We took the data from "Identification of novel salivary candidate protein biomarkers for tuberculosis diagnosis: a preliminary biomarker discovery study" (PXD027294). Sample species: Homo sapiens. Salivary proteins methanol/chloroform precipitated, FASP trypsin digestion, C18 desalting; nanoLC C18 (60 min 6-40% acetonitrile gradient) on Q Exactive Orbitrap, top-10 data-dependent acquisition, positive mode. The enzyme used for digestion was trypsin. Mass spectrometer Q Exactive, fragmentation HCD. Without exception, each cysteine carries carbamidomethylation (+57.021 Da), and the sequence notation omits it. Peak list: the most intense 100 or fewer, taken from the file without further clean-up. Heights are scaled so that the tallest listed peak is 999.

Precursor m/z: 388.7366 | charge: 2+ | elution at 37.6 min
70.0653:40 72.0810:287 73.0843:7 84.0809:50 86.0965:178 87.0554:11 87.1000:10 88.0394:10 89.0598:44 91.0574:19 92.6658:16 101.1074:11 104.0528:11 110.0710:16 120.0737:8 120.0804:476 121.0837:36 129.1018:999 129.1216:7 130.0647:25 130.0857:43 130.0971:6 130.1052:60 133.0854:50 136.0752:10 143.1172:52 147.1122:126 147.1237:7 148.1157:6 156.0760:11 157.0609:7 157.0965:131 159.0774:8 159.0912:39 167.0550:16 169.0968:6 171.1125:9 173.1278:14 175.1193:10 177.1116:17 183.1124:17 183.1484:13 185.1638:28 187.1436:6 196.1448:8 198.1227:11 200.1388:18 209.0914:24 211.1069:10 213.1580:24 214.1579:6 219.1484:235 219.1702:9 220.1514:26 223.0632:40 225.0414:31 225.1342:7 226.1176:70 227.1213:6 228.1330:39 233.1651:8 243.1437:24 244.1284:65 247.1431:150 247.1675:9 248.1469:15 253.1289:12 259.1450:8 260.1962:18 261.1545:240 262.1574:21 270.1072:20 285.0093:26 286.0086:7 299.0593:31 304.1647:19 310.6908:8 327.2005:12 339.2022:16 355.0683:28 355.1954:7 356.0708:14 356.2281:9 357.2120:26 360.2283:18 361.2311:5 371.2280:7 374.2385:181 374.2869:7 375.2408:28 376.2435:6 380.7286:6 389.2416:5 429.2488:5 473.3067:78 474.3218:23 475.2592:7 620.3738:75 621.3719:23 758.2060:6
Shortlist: {"GVFVLNK": "99%"}
Modifications: none; Calculated mass: 775.4592 Da; Share of listed intensity explained: 78%; Cleavages seen: 6 of 6; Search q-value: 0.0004; Neutral mass: 775.459 Da; Order taken from the database: none
What each peak is:
immonium V: 72.0810
immonium V isotope: 73.0843
immonium K-NH3: 84.0809
immonium L/I: 86.0965
immonium N: 87.0554
immonium L/I isotope: 87.1000
immonium K: 101.1074
immonium F: 120.0804
immonium F isotope: 121.0837
a2: 129.1018
y1-NH3: 130.0857
y1: 147.1122
y1 isotope: 148.1157
b2: 157.0965
internal VL-CO: 185.1638
internal LN-CO: 200.1388
internal VL: 213.1580
internal VF-CO: 219.1484
internal VF-CO isotope: 220.1514
internal LN: 228.1330
y2-H2O: 243.1437
y2-NH3: 244.1284
internal VF: 247.1431
internal VF isotope: 248.1469
y2: 261.1545
y2 isotope: 262.1574
b3: 304.1647
y5++: 310.6908
internal VLN: 327.2005
y3-H2O: 356.2281
y3-NH3: 357.2120
y6++: 360.2283
y3: 374.2385
y3 isotope: 375.2408
y3 2nd isotope: 376.2435
y4: 473.3067
y5: 620.3738
y5 isotope: 621.3719